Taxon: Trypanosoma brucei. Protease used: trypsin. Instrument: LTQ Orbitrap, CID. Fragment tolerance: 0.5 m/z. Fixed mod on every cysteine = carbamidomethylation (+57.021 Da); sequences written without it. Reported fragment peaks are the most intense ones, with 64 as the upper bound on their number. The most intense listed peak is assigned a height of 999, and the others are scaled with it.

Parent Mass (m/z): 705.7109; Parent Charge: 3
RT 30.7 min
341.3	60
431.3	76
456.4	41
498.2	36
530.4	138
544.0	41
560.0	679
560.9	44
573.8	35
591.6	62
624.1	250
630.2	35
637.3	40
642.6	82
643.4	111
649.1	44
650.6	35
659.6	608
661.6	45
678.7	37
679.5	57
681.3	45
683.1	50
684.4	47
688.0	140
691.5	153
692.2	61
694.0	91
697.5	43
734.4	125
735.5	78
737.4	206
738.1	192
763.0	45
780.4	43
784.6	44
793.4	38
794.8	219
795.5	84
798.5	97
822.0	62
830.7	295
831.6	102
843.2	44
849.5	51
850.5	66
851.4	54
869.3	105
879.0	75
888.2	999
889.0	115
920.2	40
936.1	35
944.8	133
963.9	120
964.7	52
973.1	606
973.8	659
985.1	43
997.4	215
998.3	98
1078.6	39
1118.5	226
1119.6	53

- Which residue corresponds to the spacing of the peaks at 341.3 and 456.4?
  The gap comes to 115.1. The residue that fits is aspartate (D), residue mass 115.0.

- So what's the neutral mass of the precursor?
  2114.111 Da, which is the difference m/z − 1.00728 multiplied by 3.

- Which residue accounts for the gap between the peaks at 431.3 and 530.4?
  Spacing 99.1 -> valine (V), residue mass 99.1.

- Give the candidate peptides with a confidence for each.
  GLGLDADGVAKPTADGFVGQVK, probability 99%

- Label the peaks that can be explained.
  b4	341.3
y4	431.3
b5	456.4
y5	530.4
y11(2+)	560.0
y13(2+)	659.6
b15(2+)	691.5
y7	734.4
y7 iso1	735.5
y15(2+)	737.4
b9-H2O	780.4
b17(2+)	793.4
y16(2+)	794.8
b9	798.5
y17(2+)	830.7
y8	849.5
b10	869.3
y18(2+)	888.2
y19(2+)	944.8
y20(2+)	973.1
b21(2+)	985.1
b11	997.4
b11 iso1	998.3
y11	1118.5
y11 iso1	1119.6

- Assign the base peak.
  The ion observed at m/z 888.2 is y18(2+). It represents the last 18 residues (DADGVAKPTADGFVGQVK), charge 2+.